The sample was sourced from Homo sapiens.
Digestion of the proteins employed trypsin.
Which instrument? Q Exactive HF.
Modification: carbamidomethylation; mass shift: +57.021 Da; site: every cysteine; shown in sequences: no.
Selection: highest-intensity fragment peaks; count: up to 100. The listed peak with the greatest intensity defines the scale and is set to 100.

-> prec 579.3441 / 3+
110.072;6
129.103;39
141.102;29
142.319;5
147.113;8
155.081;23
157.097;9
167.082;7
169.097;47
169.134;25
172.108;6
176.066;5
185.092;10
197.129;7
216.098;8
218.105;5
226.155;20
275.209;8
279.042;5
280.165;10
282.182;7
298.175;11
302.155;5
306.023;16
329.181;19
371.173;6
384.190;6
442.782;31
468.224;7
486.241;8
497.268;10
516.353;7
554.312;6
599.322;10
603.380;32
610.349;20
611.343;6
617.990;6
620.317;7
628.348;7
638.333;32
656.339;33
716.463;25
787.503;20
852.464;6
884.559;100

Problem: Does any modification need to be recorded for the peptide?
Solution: No, none.

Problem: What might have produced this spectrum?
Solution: PSIMGIGPVPAISGALKK
Estimated probability: 99%
Could also be: none found

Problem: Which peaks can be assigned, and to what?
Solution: {"y1": 147.113, "y2": 275.209, "y5": 516.353, "y6": 603.380, "y7": 716.463, "y8": 787.503, "y9": 884.559, "y9(2+)": 442.782, "b2": 185.092, "b3": 298.175, "b5": 486.241, "b6": 599.322, "b7": 656.339, "b9": 852.464, "y1-18": 129.103, "b2-18": 167.082, "b3-18": 280.165, "b5-18": 468.224, "b7-18": 638.333, "a2": 157.097, "a7": 628.348, "int PA-28": 141.102, "int GP": 155.081, "int PA": 169.097, "int PV-28": 169.134, "int PV": 197.129, "int SGA": 216.098, "int PAI": 282.182, "int IMG": 302.155, "int AISG": 329.181, "int PAISGA": 497.268}

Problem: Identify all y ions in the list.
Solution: y1, y2, y5, y6, y7, y8 and y9.

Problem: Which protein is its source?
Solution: 3-ketoacyl-CoA thiolase, mitochondrial (ACAA2, P42765), residues 289 to 306.

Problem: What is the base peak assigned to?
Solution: Ion y9 is the peak at m/z 884.559: the last 9 residues (PAISGALKK), charge 1+.